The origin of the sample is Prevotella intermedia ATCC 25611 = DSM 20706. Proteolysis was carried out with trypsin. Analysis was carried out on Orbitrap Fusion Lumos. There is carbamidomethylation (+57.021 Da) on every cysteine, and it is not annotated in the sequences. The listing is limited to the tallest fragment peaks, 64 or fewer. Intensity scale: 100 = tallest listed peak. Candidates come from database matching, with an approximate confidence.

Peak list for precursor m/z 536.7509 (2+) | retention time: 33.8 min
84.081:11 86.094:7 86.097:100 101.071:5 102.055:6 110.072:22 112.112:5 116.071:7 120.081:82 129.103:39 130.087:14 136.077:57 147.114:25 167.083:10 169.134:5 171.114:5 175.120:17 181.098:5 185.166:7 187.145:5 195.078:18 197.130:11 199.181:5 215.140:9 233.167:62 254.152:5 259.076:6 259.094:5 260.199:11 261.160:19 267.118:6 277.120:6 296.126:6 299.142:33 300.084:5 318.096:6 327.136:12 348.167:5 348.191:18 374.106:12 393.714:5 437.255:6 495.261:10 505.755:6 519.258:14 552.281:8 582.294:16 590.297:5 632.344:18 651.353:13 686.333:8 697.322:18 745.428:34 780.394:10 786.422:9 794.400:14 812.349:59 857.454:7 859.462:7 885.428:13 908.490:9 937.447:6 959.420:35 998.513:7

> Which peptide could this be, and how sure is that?
LFDDSFSNK, probability 99%

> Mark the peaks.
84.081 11 immonium K-NH3
86.094 7 ?
86.097 100 immonium L/I
101.071 5 ?
102.055 6 ?
110.072 22 ?
112.112 5 ?
116.071 7 ?
120.081 82 immonium F
129.103 39 y1-H2O
130.087 14 y1-NH3
136.077 57 ?
147.114 25 y1
167.083 10 ?
169.134 5 ?
171.114 5 ?
175.120 17 ?
181.098 5 ?
185.166 7 ?
187.145 5 ?
195.078 18 ?
197.130 11 ?
199.181 5 ?
215.140 9 ?
233.167 62 a2
254.152 5 ?
259.076 6 ?
259.094 5 ?
260.199 11 ?
261.160 19 b2
267.118 6 ?
277.120 6 ?
296.126 6 ?
299.142 33 ?
300.084 5 internal DDS-H2O
318.096 6 internal DDS
327.136 12 ?
348.167 5 ?
348.191 18 y3
374.106 12 ?
393.714 5 ?
437.255 6 ?
495.261 10 y4
505.755 6 ?
519.258 14 ?
552.281 8 ?
582.294 16 y5
590.297 5 ?
632.344 18 ?
651.353 13 ?
686.333 8 ?
697.322 18 y6
745.428 34 ?
780.394 10 ?
786.422 9 ?
794.400 14 ?
812.349 59 b7
857.454 7 ?
859.462 7 ?
885.428 13 ?
908.490 9 ?
937.447 6 ?
959.420 35 y8
998.513 7 ?
Likely interfering peptide: M(ox)FEVDYVR/2 at m/z 537.75, with y1 175.120, y3 437.255, y4 552.281, y5 651.353, y6 780.394